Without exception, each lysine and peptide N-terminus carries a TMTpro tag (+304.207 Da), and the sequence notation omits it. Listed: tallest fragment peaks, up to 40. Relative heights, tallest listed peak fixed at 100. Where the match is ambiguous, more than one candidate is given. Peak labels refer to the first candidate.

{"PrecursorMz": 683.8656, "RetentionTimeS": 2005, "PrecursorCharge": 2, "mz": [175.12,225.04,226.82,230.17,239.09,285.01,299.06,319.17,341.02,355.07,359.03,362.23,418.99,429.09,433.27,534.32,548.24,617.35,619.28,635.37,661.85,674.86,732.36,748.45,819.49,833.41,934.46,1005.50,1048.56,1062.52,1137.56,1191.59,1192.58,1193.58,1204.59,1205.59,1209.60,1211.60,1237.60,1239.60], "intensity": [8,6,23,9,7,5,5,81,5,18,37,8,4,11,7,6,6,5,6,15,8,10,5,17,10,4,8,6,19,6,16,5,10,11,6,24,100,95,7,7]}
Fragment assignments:
mz,ion
319.17,y3
1048.56,b9
748.45,b5
635.37,b4
674.86,precursor-H2O(2+)
819.49,b6
175.12,y1
362.23,b1
934.46,y10
433.27,b2
619.28,y7
1005.50,y11
534.32,b3
548.24,y6
617.35,b4-H2O
732.36,y8
833.41,y9
Best candidate: GATTIAGGDGSR 0.99
Modifications: only the fixed ones | Chemical formula: C49[13C]7H96N16[15N]2O21 | Monoisotopic mass: 1365.7173 Da | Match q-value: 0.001 | Order taken from the database: G7-D9, G10-S11

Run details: For digestion, trypsin was used. Source instrument: Orbitrap Fusion Lumos.